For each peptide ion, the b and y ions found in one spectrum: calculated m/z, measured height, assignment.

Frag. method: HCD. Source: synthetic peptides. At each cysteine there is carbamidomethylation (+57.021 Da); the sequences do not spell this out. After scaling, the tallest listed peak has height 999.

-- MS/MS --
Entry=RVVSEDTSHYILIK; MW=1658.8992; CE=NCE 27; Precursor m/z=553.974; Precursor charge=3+
mz	relative abundance	Ion
147.113	385	y1
260.197	120	y2
373.281	50	y3
393.747	193	y6(2+)
437.263	63	y7(2+)
442.277	18	b4
486.365	56	y4
487.787	286	y8(2+)
506.246	195	b9(2+)
545.301	155	y9(2+)
571.320	71	b5
587.778	470	b10(2+)
644.320	833	b11(2+)
649.428	186	y5
686.347	334	b6
700.862	999	b12(2+)
757.404	147	b13(2+)
786.487	120	y6
787.394	52	b7
873.519	50	y7

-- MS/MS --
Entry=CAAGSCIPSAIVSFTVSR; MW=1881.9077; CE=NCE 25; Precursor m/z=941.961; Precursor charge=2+
mz	relative abundance	Ion
175.119	9	y1
232.075	42	b2
262.151	27	y2
303.112	83	b3
360.134	35	b4
361.219	16	y3
447.166	48	b5
462.267	43	y4
582.325	11	y11(2+)
607.196	63	b6
609.336	26	y5
696.367	90	y6
720.280	235	b7
790.909	3	y15(2+)
795.436	82	y7
817.333	11	b8
826.427	41	y16(2+)
908.520	64	y8
975.402	25	b10
979.557	20	y9
1066.589	26	y10
1088.486	29	b11
1163.642	999	y11
1187.555	31	b12
1274.587	4	b13
1276.726	95	y12
1421.655	10	b14
1436.757	80	y13
1522.703	3	b15
1523.789	34	y14
1580.810	60	y15
1651.847	21	y16

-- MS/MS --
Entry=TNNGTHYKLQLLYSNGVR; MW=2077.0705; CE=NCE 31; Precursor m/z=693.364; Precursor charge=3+
mz	relative abundance	Ion
175.119	147	y1
216.098	308	b2
330.141	35	b3
445.252	76	y4
515.259	89	b9(2+)
532.284	458	y5
579.289	128	b10(2+)
625.269	33	b6
635.831	131	b11(2+)
692.373	35	b12(2+)
695.347	999	y6
788.332	38	b7
795.941	112	y13(2+)
808.431	670	y7
874.976	61	y15(2+)
916.427	96	b8
921.515	403	y8
931.997	160	y16(2+)
1029.511	38	b9
1049.574	103	y9
1162.658	84	y10

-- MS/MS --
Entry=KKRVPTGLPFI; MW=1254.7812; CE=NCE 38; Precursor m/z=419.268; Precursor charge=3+
mz	relative abundance	Ion
129.102	268	b2(2+)
132.102	546	y1
279.170	77	y2
305.213	20	b5(2+)
376.223	20	y3
384.248	174	b7(2+)
413.298	27	b3
440.790	999	b8(2+)
489.307	218	y4
489.316	218	b9(2+)
512.367	35	b4
562.851	21	b10(2+)
609.419	33	b5
710.467	20	b6
767.489	163	b7
880.573	213	b8

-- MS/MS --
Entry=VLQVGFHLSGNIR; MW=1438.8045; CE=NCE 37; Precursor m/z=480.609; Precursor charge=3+
mz	relative abundance	Ion
175.119	196	y1
213.160	164	b2
288.203	46	y2
341.218	62	b3
398.725	502	y7(2+)
402.246	23	y3
459.267	192	y4
472.259	60	y8(2+)
500.770	190	y9(2+)
546.299	999	y5
550.304	193	y10(2+)
614.333	18	y11(2+)
659.383	983	y6
670.875	30	y12(2+)
796.442	449	y7
943.511	91	y8
1000.532	391	y9
1099.601	124	y10